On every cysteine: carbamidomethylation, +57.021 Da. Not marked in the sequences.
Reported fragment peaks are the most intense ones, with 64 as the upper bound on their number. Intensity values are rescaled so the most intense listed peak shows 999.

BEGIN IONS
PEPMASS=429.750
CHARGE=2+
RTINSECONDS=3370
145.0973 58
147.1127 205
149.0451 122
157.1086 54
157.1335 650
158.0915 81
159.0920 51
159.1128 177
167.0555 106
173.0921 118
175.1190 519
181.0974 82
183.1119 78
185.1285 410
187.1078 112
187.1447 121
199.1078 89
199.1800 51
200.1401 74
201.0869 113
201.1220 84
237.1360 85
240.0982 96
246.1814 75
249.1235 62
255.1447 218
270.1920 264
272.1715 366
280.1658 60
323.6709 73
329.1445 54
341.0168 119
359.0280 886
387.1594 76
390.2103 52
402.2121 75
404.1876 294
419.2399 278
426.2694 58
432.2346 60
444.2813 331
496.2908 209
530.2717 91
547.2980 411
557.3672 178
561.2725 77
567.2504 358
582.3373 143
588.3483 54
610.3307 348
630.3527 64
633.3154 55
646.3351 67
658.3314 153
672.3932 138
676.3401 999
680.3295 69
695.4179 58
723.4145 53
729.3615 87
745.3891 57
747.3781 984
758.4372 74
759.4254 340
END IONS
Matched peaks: 147.1127 is y1 +K, 246.1814 is y2 +V, 444.2813 is y4 +PT, 557.3672 is y5 +L, 672.3932 is y6 +N[Deamidated], 759.4254 is y7 +S, 187.1078 is b2 +VS, 426.2694 is y4-18, 159.1128 is a2
Interpretation: VSN[Deamidated]LPTVK (confidence 0.90)
Modifications: deamidation on N3; Molecular formula: C38H67N9O13; Explained intensity: 13%; Cleavages seen: 6 of 7; Measured neutral mass: 857.485 Da

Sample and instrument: Source species: Rattus norvegicus. Experimental condition: strain: Sprague-Dawley; material: liver; treatment: none (standard diet alone); dose: 0 mg/kg body weight; medium: standard diet; time: 12 weeks. Digestion was done with trypsin. Tandem mass spectra were obtained on Q Exactive by means of HCD fragmentation.